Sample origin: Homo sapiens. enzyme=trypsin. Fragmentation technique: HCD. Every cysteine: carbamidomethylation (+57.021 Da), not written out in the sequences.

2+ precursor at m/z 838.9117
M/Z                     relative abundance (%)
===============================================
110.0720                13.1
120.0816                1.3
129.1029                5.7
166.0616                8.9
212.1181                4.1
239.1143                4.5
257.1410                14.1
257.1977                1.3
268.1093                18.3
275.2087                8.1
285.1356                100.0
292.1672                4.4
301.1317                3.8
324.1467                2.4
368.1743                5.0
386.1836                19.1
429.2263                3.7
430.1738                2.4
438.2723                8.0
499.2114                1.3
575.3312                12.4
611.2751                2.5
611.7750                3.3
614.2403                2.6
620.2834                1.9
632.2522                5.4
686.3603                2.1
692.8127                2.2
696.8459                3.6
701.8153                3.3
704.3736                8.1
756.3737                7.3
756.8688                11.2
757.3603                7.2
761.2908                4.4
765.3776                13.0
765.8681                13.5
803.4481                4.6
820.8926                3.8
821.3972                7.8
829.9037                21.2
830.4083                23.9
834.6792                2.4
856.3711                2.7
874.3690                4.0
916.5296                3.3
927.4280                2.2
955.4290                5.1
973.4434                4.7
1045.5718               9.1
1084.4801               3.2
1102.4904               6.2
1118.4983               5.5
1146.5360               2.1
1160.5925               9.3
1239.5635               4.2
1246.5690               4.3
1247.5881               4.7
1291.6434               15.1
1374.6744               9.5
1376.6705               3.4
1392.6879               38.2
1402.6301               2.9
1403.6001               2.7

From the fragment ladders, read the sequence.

Precursor neutral mass is 1675.809 Da (m/z 838.9117, charge state 2+).

The y ladder begins at 19.018 (water plus a proton) and is read from the C-terminus:
y2 275.2087: +256.1909 = maybe K + K
y3 438.2723: +163.0636 = Y
y4 575.3312: +137.0589 = H
y5 704.3736: +129.0424 = E
y6 803.4481: +99.0745 = V
y7 916.5296: +113.0815 = L/I
y8 1045.5718: +129.0422 = E
y9 1160.5925: +115.0207 = D
y10 1291.6434: +131.0509 = M
y11 1392.6879: +101.0445 = T
Interval from the last y ion to the full peptide (MH+): 284.13 = a gap that may be F + H (this step gives no order)

The b ladder begins at 1.007 (a proton) and is read from the N-terminus:
b2 285.1356: +284.1283 = a gap that may be F + H (this step gives no order)
b3 386.1836: +101.0480 = T
b5 632.2522: +246.0686 = a gap that may be D + M (this step gives no order)
b6 761.2908: +129.0386 = E
b7 874.3690: +113.0782 = L/I
b8 973.4434: +99.0744 = V
b9 1102.4904: +129.0470 = E
b10 1239.5635: +137.0731 = H
b11 1402.6301: +163.0666 = Y
MH+ minus water minus the last b ion: 256.18 = maybe K + K

These steps get as far as <284.1283>TMDELVEHY<256.1909>, leaving the gaps open. Mass does not tell L from I, so L stands for either.

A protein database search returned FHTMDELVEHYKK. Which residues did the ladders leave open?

The gap of 284.1283 is FH, calculated 284.127.
The gap of 256.1909 is KK, calculated 256.190.
The peptide's calculated mass is 1675.803 Da.

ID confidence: 0.99
Peaks accounted for: Imm-H = 110.0720 | Imm-F = 120.0816 | y1-H2O+ = 129.1029 | internal HT = 239.1143 | a2+ = 257.1410 | y2-H2O+ = 257.1977 | y2+ = 275.2087 | b2+ = 285.1356 | internal YK = 292.1672 | internal HY = 301.1317 | b3-H2O+ = 368.1743 | b3+ = 386.1836 | internal HYK = 429.2263 | internal EHY = 430.1738 | y3+ = 438.2723 | b4-H2O+ = 499.2114 | y4+ = 575.3312 | b10-H2O++ = 611.2751 | b10-H2O++ isotope = 611.7750 | b5-H2O+ = 614.2403 | b10++ = 620.2834 | b5+ = 632.2522 | y5-H2O+ = 686.3603 | b11-H2O++ = 692.8127 | y11++ = 696.8459 | b11++ = 701.8153 | y5+ = 704.3736 | y12-H2O++ = 756.3737 | y12-NH3++ = 756.8688 | b6+ = 761.2908 | y12++ = 765.3776 | b12++ = 765.8681 | y6+ = 803.4481 | precursor-H2O++ = 829.9037 | precursor-NH3++ = 830.4083 | b7-H2O+ = 856.3711 | b7+ = 874.3690 | y7+ = 916.5296 | b8-H2O+ = 955.4290 | b8+ = 973.4434 | y8+ = 1045.5718 | b9-H2O+ = 1084.4801 | b9+ = 1102.4904 | y9+ = 1160.5925 | b10+ = 1239.5635 | y10+ = 1291.6434 | y11-H2O+ = 1374.6744 | y11+ = 1392.6879 | b11+ = 1402.6301